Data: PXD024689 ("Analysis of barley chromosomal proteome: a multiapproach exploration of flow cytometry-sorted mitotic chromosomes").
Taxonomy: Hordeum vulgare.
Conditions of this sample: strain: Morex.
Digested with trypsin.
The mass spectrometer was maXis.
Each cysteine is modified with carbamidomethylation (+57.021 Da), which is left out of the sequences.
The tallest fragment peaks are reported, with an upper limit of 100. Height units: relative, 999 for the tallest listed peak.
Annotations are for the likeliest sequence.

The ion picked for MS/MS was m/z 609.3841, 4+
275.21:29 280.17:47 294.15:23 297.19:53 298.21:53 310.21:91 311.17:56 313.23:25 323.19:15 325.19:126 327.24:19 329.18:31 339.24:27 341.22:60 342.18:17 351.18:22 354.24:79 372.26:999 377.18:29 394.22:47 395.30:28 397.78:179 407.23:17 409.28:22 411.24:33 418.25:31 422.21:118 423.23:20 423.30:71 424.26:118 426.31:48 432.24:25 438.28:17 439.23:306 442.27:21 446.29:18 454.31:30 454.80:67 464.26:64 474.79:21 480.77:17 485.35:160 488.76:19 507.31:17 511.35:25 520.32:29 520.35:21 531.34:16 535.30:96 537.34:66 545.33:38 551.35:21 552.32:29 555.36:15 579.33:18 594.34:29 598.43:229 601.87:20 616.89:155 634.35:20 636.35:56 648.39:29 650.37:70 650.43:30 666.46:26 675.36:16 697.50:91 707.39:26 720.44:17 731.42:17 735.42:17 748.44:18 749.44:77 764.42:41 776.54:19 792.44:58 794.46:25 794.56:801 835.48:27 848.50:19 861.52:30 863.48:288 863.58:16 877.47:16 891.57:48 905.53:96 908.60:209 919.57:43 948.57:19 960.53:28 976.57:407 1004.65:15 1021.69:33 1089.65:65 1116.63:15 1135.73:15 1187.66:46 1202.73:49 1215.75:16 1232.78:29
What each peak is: y3 at 372.26, y7 at 794.56, internal PNIN at 439.23, y5 at 598.43, y8 at 908.60, y7^2 at 397.78, y4 at 485.35, y11^2 at 616.89, internal IPN at 325.19, internal VIPN at 424.26, internal VIP at 310.21, y6 at 697.50, internal PVLL at 423.30, y8^2 at 454.80, b6-18 at 537.34, b12 at 1089.65, internal LAGV at 341.22, internal NPV at 311.17, b3 at 298.21, b13 at 1202.73, a5 at 426.31, y8-17 at 891.57, b12^2 at 545.33, y9 at 1021.69, internal AGVT at 329.18, b5 at 454.31, b7-18 at 650.43, y2 at 275.21, y11 at 1232.78, internal LPK at 339.24, y9^2 at 511.35, internal HGGV at 351.18, internal PVLLP at 520.35, b13^2 at 601.87, y8-17^2 at 446.29, internal IPNI at 438.28, y11-17 at 1215.75, y10 at 1135.73, y9-17 at 1004.65, b6 at 555.36
Likeliest peptide: LLAGVTIAHGGVIPNINPVLLPKK
Estimated confidence: 65%
Also possible: LLAGVTIAHGGVLPNINPVLLPKK (prob. 30%)
I/L variants: identical fragment masses.
Precursor neutral mass: 2433.507 Da